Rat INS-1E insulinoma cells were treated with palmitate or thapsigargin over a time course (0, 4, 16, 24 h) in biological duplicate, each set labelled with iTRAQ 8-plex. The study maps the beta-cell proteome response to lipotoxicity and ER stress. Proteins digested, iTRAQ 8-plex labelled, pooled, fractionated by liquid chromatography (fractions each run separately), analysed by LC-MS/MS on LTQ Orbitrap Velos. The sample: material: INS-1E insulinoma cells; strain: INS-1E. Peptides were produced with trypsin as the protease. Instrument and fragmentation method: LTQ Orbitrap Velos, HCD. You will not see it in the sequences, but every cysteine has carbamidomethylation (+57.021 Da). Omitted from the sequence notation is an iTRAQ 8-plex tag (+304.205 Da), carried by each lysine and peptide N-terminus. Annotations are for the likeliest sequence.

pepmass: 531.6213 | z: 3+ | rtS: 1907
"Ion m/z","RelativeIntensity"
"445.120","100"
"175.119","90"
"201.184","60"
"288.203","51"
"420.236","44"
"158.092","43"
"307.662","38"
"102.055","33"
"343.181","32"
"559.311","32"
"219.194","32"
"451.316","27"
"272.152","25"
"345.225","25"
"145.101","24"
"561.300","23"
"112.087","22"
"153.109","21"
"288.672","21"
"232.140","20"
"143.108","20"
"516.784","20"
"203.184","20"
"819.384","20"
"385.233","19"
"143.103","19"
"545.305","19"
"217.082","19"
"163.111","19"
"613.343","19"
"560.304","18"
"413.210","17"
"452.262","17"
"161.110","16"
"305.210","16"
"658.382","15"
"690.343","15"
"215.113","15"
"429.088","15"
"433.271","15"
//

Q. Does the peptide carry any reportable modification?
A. None to report.

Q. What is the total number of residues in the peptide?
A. Residue count: 11.

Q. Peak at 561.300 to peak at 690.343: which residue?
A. For a gap of 129.043, the match is glutamate (E), with residue mass 129.043.

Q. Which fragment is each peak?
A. y1 at 175.119, y2 at 232.140, y3 at 345.225, y5 at 561.300, y6 at 690.343, y7 at 819.384, b1 at 420.236, b2^2+ at 288.672, b5^2+ at 452.262, b6^2+ at 516.784, b7^2+ at 560.304, y1-17 at 158.092, y2-17 at 215.113, y5-18^2+ at 272.152, b2-17 at 559.311, b3-17 at 658.382, immonium E at 102.055, immonium R-17 at 112.087, intact tag at 305.210

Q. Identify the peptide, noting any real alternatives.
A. DRVVEESELGR - 99%

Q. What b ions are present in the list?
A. b1, b2, b5, b6 and b7.

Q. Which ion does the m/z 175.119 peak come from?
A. Identity of m/z 175.119: y1 - the last residue (R), charge 1+.